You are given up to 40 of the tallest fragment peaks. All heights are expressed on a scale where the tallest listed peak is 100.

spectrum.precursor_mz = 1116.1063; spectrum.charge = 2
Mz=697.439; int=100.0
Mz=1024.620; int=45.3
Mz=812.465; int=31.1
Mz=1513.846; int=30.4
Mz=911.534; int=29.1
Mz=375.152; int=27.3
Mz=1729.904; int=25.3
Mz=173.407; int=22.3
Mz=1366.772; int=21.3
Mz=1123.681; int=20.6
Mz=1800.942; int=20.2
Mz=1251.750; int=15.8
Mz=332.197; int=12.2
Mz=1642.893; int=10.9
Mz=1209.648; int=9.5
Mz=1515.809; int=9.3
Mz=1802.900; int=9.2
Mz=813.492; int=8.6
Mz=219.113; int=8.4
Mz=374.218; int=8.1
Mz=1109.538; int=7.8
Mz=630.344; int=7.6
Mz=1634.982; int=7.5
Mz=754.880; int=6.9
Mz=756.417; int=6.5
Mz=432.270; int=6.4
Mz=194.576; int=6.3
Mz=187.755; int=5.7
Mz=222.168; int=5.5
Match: FAIVASEFN[+0.9840]QVIVDPLLAGAR, 95%
Modifications: deamidation on N9
Matched intensity: 72%
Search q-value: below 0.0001
Protein match: 6,7-dimethyl-8-ribityllumazine synthase (ribH, A0A0D8FVQ7)
Precursor neutral mass: 2230.198 Da
Residues whose order the peaks leave open: F1-A2, P15-L17, A18-R21
Peak annotations:
mz,ion
219.11,b(2)
332.20,b(3)
374.22,y(4)
697.44,y(7)
812.47,y(8)
911.53,y(9)
1024.62,y(10)
1123.68,y(11)
1251.75,y(12)
1366.77,y(13)
1513.85,y(14)
1642.89,y(15)
1729.90,y(16)
1800.94,y(17)

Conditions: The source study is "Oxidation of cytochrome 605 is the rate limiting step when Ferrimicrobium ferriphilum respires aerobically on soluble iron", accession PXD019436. Source species: Ferrimicrobium acidiphilum DSM 19497. The sample: strain: DSM 19497; material: cells. The protease here was trypsin. Acquisition: HCD on Orbitrap Fusion.